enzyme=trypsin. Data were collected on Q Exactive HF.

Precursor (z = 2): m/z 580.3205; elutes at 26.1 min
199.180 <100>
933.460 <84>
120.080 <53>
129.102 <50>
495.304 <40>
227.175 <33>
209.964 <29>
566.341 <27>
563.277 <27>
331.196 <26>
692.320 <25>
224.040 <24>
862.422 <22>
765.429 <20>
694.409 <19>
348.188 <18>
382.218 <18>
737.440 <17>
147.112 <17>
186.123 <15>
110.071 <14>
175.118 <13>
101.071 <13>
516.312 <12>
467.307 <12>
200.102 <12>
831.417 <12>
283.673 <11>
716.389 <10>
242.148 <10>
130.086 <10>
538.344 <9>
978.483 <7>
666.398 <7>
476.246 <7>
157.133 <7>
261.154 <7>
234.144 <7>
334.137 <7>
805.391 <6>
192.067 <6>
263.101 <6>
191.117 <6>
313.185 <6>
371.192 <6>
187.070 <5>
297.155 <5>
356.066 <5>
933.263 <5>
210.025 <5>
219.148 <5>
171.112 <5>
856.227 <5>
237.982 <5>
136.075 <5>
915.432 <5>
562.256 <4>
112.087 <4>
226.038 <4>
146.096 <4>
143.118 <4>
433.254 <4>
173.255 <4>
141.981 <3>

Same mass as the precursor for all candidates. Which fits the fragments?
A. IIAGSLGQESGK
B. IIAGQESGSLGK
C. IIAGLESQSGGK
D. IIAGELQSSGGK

Choose C, IIAGLESQSGGK. Counting the matched b and y ions gives 5 for A, 5 for B, 10 for C and 8 for D.

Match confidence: 99%
Peak labels: 147.112 -> y1 | 261.154 -> y3 | 348.188 -> y4 | 476.246 -> y5 | 563.277 -> y6 | 692.320 -> y7 | 805.391 -> y8 | 862.422 -> y9 | 933.460 -> y10 | 227.175 -> b2 | 129.102 -> y1-H2O | 130.086 -> y1-NH3 | 186.123 -> y2-H2O | 199.180 -> a2 | 242.148 -> internal IAG | 371.192 -> internal AGLE | 101.071 -> imm. Q